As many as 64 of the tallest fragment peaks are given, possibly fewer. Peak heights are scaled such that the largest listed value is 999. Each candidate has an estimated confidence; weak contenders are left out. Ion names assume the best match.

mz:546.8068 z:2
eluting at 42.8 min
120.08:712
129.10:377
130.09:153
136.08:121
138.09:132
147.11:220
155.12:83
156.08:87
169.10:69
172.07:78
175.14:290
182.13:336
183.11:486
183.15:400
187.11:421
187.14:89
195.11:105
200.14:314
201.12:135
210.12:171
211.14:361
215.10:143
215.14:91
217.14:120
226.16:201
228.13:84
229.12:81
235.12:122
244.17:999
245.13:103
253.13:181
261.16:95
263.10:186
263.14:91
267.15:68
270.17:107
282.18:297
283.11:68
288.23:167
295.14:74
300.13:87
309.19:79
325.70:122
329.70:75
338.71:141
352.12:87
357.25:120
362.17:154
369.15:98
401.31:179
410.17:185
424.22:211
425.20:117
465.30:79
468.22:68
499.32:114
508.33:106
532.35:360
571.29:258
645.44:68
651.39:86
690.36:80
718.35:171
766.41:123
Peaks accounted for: y(1) = 147.11 | y(2) = 244.17 | y(3) = 357.25 | y(5) = 651.39 | y(6) = 766.41 | b(2) = 228.13 | y(1)-H2O = 129.10 | y(1)-NH3 = 130.09 | y(2)-H2O = 226.16 | b(2)-H2O = 210.12 | b(3)-H2O = 309.19 | b(4)-H2O = 424.22 | b(4)-NH3 = 425.20 | b(5)-H2O = 571.29 | b(6)-H2O = 718.35 | a(2) = 200.14 | internal VDF = 362.17 | internal DFF = 410.17 | F immonium = 120.08
Assignment: QVVDFFLPK, 99%
Chemical formula: C54H81N11O13
Intensity explained: 41%
Precursor neutral mass: 1091.599 Da
Peptide ends: one end was not made by the enzyme
Stretches of unproven order: Q1-V2

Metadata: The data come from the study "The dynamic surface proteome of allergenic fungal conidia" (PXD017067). Sample details: organism: Alternaria alternata; material: resting conidia. Digestion: trypsin. The spectra were recorded on Q Exactive.